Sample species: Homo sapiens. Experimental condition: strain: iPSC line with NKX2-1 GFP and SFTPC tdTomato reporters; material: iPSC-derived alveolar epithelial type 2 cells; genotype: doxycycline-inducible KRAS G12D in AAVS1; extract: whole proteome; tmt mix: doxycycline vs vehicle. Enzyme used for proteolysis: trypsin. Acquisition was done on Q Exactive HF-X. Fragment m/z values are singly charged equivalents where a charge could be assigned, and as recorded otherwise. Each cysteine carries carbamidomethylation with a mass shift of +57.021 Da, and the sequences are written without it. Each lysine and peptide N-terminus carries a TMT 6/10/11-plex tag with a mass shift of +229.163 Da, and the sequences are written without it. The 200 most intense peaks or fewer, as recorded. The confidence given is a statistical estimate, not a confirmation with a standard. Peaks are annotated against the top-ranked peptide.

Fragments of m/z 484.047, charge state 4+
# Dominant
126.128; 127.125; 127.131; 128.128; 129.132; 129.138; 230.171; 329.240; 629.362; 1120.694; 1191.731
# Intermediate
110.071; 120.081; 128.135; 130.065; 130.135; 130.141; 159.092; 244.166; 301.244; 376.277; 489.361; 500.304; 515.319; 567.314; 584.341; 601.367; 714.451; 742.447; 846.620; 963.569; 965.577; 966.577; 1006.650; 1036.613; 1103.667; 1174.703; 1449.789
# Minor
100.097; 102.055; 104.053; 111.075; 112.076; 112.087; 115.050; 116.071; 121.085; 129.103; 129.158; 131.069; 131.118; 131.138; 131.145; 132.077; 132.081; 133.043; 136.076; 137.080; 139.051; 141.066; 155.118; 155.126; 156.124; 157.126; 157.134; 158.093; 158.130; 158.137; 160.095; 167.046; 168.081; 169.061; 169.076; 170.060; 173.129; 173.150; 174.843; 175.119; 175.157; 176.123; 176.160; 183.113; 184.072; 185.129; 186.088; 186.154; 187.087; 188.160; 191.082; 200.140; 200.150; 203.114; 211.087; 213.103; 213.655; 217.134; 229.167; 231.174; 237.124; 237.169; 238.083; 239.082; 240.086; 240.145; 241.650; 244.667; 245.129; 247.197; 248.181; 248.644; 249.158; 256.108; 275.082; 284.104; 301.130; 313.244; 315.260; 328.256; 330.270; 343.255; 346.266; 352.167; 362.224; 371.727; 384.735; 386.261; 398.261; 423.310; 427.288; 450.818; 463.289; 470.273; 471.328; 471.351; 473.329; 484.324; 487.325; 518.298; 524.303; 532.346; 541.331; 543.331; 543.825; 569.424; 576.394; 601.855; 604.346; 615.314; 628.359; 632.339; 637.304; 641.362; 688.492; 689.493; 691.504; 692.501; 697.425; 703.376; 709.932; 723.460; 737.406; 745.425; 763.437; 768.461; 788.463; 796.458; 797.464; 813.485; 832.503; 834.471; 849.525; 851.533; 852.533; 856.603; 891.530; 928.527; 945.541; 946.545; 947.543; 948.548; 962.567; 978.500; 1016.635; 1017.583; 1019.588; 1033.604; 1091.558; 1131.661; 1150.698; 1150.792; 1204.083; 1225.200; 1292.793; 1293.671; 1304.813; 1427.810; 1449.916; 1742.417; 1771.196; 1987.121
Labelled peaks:
629.36 → b3
1120.69 → y5
230.17 → intact tag
329.24 → b1
129.13 → tag reporter
126.13 → tag reporter
1191.73 → y6
127.13 → tag reporter
128.13 → tag reporter
127.13 → tag reporter
129.14 → tag reporter
130.14 → tag reporter
376.28 → y1
515.32 → b2
130.14 → tag reporter
1006.65 → y4
128.14 → tag reporter
489.36 → y2
601.37 → a3
846.62 → y3
742.45 → b4
1103.67 → y5-NH3
301.24 → a1
1174.70 → y6-NH3
159.09 → imm(W)
714.45 → a4
231.17 → intact tag M+1
487.33 → a2
133.04 → imm(C(cam))
632.34 → internal NCK
813.49 → b5
157.13 → internal LA-CO
518.30 → internal CK
745.43 → internal NCKL
1304.81 → y7
301.13 → internal WN
275.08 → internal NC
186.09 → internal AN
158.09 → internal AN-CO
131.14 → tag reporter
471.35 → y2-H2O
703.38 → internal ANCK
185.13 → internal LA
131.15 → tag reporter
160.10 → imm(W) M+1
709.93 → y8^2+
796.46 → b5-NH3
Assignment: VWNLANCKLK - 99%
Modified residues: only the fixed ones
Elemental formula: C80[13C]12H152N19[15N]3O20S
Theoretical neutral mass: 1932.1588 Da
Bonds covered: 9 of 9
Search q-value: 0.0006
From protein: Small ribosomal subunit protein RACK1 (RACK1, P63244)